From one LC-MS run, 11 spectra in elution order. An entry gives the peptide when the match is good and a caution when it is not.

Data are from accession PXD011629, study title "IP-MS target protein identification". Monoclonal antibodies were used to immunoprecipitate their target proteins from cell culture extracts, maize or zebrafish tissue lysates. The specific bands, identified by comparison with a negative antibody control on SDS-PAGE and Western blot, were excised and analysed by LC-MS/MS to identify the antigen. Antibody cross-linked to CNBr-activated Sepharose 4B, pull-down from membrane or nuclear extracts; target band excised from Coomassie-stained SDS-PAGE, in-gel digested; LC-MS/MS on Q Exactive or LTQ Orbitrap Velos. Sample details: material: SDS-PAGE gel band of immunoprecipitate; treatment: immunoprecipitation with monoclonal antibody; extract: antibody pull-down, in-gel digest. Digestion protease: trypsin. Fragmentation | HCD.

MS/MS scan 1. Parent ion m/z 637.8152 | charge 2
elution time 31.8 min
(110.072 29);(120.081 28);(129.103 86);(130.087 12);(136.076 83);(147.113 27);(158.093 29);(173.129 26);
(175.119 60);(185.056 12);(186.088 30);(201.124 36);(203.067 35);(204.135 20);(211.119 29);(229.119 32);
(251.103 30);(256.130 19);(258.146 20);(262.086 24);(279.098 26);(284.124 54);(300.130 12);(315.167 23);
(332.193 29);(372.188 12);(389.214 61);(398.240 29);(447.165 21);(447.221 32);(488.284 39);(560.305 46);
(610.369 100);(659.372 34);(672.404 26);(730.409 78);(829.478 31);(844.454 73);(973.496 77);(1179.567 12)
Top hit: DSVEGDALVNGAK (prob. 0.99)
Intensity explained: 40% | Cleavages seen: 7 of 12 | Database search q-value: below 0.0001
Fragment annotation: 129.103 y1-H2O, 973.496 y10, 844.454 y9, 389.214 y4, 284.124 b3-H2O, 488.284 y5, 201.124 y2-NH3, 203.067 b2, 398.240 int. ALVN, 147.113 y1, 672.404 y7, 258.146 y3-NH3, 185.056 b2-H2O, 372.188 y4-NH3, 130.087 y1-NH3

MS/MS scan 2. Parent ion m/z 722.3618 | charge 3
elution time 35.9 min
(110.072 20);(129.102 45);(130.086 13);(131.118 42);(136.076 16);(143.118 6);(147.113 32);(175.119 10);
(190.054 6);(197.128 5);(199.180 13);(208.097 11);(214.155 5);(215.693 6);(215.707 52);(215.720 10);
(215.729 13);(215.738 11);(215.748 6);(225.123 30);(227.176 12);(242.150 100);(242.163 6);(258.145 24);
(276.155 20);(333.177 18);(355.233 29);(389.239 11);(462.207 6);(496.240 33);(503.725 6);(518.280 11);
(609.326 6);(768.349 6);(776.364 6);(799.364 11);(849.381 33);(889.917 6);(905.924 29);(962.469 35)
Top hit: LQLLTGEHRPEDEEELEK (prob. 0.90)
Intensity explained: 62% | Cleavages seen: 8 of 17 | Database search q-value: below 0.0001
Fragment annotation: 242.150 b2, 129.102 y1-H2O, 962.469 y16(2+), 849.381 y14(2+), 147.113 y1, 225.123 b2-NH3, 355.233 b3, 905.924 y15(2+), 258.145 y2-H2O, 110.072 immonium H, 276.155 y2, 130.086 y1-NH3, 199.180 int. LL-CO, 227.176 int. LL, 518.280 y4, 389.239 y3, 776.364 y6, 214.155 a2

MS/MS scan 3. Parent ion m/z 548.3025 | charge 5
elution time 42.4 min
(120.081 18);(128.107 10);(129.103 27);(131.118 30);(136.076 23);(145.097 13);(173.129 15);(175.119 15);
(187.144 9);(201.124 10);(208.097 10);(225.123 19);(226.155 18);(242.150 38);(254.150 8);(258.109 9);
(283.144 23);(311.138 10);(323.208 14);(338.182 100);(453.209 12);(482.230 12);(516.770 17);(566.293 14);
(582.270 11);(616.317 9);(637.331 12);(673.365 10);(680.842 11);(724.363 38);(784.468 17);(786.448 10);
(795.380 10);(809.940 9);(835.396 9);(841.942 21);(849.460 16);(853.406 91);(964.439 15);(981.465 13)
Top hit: VTASSGITIPKPPKPPDKPLMPYM[Oxidation]R (prob. 0.85); or VTASSGITIPKPPKPPDKPLM[Oxidation]PYMR (prob. 0.05)
Same sequence; the site is what is uncertain.
Intensity explained: 16% | Cleavages seen: 5 of 24 | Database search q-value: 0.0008
Fragment annotation for the leading candidate: 136.076 immonium Y, 841.942 y14(2+), 173.129 a2, 175.119 y1, 582.270 y4, 680.842 y11(2+), 201.124 b2, 809.940 y14-CH4SO(2+), 254.150 b3-H2O

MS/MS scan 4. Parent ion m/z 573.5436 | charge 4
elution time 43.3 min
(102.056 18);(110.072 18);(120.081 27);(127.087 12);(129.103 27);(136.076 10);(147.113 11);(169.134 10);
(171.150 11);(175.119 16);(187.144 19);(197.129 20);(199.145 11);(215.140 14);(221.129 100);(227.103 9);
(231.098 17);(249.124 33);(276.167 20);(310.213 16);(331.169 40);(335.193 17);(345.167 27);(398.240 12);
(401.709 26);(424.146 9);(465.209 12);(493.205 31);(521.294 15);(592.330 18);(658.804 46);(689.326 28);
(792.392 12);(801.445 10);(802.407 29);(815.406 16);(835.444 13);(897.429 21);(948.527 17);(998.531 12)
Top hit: GPTLGHVSLLPENDRWNETR (prob. 0.60)
Fragment annotation: 658.804 y10(2+), 276.167 y2, 102.056 immonium E, 110.072 immonium H, 592.330 b12-H2O(2+), 175.119 y1, 815.406 y13(2+), 127.087 a2

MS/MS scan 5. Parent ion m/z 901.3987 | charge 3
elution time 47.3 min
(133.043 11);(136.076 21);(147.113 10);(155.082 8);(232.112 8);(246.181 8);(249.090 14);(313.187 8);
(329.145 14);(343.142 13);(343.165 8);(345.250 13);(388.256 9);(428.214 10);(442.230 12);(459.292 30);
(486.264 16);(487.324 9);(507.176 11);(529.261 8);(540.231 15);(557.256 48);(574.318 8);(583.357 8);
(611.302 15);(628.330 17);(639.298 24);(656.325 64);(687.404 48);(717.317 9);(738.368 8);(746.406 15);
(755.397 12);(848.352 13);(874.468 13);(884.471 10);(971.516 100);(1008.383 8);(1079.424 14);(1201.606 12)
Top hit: M[Oxidation]TEEPLMC[Carbamidomethyl]AYC[Carbamidomethyl]VTEPGAGSDVAGIK (prob. 0.99)
Intensity explained: 43% | Cleavages seen: 13 of 24 | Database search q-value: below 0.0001
Fragment annotation: 971.516 y11, 136.076 immonium Y, 486.264 y11(2+), 746.406 y8, 540.231 b5-CH4SO, 249.090 b2, 1079.424 b9, 848.352 b7, 874.468 y10, 1201.606 y13, 133.043 immonium C(cam), 507.176 b4, 147.113 y1, 487.324 y5, 717.317 b6, 388.256 y4, 1008.383 b8

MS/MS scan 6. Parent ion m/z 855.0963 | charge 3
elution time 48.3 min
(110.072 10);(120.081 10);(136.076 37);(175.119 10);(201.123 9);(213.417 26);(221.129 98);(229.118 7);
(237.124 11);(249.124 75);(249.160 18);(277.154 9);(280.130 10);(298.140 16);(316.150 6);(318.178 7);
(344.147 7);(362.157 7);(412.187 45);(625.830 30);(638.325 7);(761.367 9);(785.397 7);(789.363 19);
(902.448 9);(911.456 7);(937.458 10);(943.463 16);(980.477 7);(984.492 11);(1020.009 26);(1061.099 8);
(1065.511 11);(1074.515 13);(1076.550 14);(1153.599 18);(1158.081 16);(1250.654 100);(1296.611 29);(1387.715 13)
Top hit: TFYIAEQVSHHPPISAFYVSNR (prob. 0.99)
Intensity explained: 79% | Cleavages seen: 11 of 21 | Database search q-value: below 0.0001
Fragment annotation: 1250.654 y11, 221.129 a2, 249.124 b2, 412.187 b3, 136.076 immonium Y, 625.830 y11(2+), 1296.611 b11-NH3, 1020.009 y18(2+), 249.160 int. YI-CO, 1153.599 y10, 943.463 y8, 1158.081 y20(2+), 1076.550 y19(2+), 1387.715 y12, 984.492 y17(2+), 110.072 immonium H, 120.081 immonium F, 175.119 y1, 277.154 int. YI, 201.123 int. IS, 362.157 int. SHH, 638.325 y5, 344.147 int. SHH-H2O, 911.456 y16-NH3(2+), 785.397 y6

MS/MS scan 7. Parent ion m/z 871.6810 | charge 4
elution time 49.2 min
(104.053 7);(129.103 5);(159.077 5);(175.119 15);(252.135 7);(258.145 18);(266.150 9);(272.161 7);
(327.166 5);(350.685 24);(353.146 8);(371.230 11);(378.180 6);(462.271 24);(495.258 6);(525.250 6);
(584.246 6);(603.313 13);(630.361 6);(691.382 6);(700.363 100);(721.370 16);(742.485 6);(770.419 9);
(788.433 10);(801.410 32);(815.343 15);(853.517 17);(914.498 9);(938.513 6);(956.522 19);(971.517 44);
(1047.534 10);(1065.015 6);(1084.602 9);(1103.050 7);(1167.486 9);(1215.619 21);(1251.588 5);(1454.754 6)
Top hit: GAMPPAPVPAGTPAPPGPATM[Oxidation]M[Oxidation]PDGTLGLTPPTTER (prob. 0.90)
Intensity explained: 68% | Cleavages seen: 12 of 35 | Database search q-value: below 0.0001
Fragment annotation: 700.363 y6, 971.517 y9, 801.410 y7, 462.271 int. PPAPV, 350.685 y6(2+), 1215.619 b14, 721.370 b8, 175.119 y1, 603.313 y5, 1047.534 b12, 1084.602 y10, 914.498 y8, 266.150 int. PPA, 104.053 immonium M, 272.161 int. GTL, 252.135 int. PPG, 1454.754 y14, 525.250 b6, 495.258 int. PAGTPA, 327.166 int. PAGT, 159.077 int. GT

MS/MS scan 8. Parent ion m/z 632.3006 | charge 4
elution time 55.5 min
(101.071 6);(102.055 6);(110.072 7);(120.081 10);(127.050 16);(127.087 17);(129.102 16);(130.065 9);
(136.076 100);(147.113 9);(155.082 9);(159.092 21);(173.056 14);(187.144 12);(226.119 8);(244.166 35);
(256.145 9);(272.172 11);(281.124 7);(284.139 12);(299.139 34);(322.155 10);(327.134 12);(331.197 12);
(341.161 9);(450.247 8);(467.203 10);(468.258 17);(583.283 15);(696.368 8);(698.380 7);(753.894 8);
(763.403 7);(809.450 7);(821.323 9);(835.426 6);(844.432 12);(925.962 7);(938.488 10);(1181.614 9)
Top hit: GDGPWYYYETIDKELIDHSPK (prob. 0.99)
Intensity explained: 82% | Cleavages seen: 13 of 20 | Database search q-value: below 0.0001
Fragment annotation: 136.076 immonium Y, 244.166 y2, 299.139 int. YY-CO, 159.092 immonium W, 127.087 int. GP-CO, 468.258 y4, 129.102 y1-H2O, 583.283 y5, 173.056 b2, 327.134 int. YY, 331.197 y3, 284.139 int. PW, 844.432 y14(2+), 938.488 y8, 147.113 y1, 341.161 int. GPW, 256.145 int. PW-CO, 821.323 b7-H2O, 155.082 int. GP, 1181.614 y10, 450.247 y4-H2O, 753.894 y13-H2O(2+), 696.368 y6, 226.119 y4-NH3(2+), 925.962 y15(2+), 809.450 y7, 698.380 y12(2+), 110.072 immonium H, 835.426 y14-H2O(2+), 102.055 immonium E

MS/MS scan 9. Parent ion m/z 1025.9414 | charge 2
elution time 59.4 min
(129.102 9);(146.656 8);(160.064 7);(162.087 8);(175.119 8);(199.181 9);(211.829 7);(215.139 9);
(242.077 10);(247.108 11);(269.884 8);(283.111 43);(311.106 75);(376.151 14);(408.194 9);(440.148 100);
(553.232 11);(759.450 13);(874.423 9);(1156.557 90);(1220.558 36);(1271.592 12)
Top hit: M[Oxidation]YELYDPC[Carbamidomethyl]TVM[Oxidation]FFFR (prob. 0.90)
Intensity explained: 79% | Cleavages seen: 5 of 14 | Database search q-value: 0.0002
Fragment annotation: 440.148 b3, 1156.557 y9-CH4SO, 311.106 b2, 283.111 a2, 1220.558 y9, 376.151 b3-CH4SO, 1271.592 y10-CH4SO, 553.232 b4, 247.108 b2-CH4SO, 175.119 y1

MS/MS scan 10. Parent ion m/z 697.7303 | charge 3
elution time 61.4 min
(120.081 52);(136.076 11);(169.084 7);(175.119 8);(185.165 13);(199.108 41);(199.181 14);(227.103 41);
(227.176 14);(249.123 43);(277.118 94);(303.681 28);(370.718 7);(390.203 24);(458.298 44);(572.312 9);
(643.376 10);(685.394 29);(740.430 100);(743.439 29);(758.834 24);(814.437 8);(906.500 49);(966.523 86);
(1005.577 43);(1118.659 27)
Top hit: ILIMDVIEVVPEPGQPLTK (prob. 0.90)
Intensity explained: 36% | Cleavages seen: 6 of 18 | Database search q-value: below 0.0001
Fragment annotation: 740.430 y7, 966.523 y9, 458.298 y4, 685.394 b6, 227.176 b2, 199.181 a2, 643.376 y6, 370.718 y7(2+)

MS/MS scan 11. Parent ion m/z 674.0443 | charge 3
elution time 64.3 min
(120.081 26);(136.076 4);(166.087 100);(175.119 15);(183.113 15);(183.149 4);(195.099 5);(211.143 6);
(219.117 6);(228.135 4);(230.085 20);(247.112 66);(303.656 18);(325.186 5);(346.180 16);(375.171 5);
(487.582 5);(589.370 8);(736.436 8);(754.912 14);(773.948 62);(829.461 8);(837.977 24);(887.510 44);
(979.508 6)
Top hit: VM[Oxidation]VQPINLIFRYLQNR (prob. 0.90)
Intensity explained: 64% | Cleavages seen: 4 of 15 | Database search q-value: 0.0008
Fragment annotation: 247.112 b2, 773.948 y12(2+), 887.510 y14(2+), 120.081 immonium F, 837.977 y13(2+), 346.180 b3, 175.119 y1, 183.113 b2-CH4SO, 829.461 y13-NH3(2+), 979.508 y7-NH3, 219.117 a2, 211.143 int. PI, 325.186 int. VQP, 375.171 int. M[Oxidation]VQ, 228.135 int. VQ, 183.149 int. PI-CO, 136.076 immonium Y